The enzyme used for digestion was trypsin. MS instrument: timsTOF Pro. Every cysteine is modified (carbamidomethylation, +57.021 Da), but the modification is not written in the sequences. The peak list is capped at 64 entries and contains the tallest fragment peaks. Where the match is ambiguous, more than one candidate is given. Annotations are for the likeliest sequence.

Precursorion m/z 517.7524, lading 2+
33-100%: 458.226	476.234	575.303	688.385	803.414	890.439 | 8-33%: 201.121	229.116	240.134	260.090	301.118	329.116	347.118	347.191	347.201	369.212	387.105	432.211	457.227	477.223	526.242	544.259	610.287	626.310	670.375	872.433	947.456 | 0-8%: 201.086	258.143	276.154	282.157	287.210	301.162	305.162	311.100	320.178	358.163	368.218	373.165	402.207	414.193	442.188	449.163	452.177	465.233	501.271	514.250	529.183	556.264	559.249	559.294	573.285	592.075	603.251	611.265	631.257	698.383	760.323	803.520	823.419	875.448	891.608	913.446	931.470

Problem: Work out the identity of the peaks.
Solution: 276.154 [y2] | 347.191 [y3] | 476.234 [y4] | 575.303 [y5] | 688.385 [y6] | 803.414 [y7] | 402.207 [y7++] | 890.439 [y8] | 947.456 [y9] | 347.118 [b4] | 258.143 [y2-H2O] | 458.226 [y4-H2O] | 670.375 [y6-H2O] | 872.433 [y8-H2O] | 465.233 [y9-H2O++] | 442.188 [b5-H2O] | 201.086 [int. EA] | 201.121 [int. DL-CO] | 229.116 [int. DL] | 457.227 [int. DLVE]

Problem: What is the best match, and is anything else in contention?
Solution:
* SGSDLVEAEK (99%)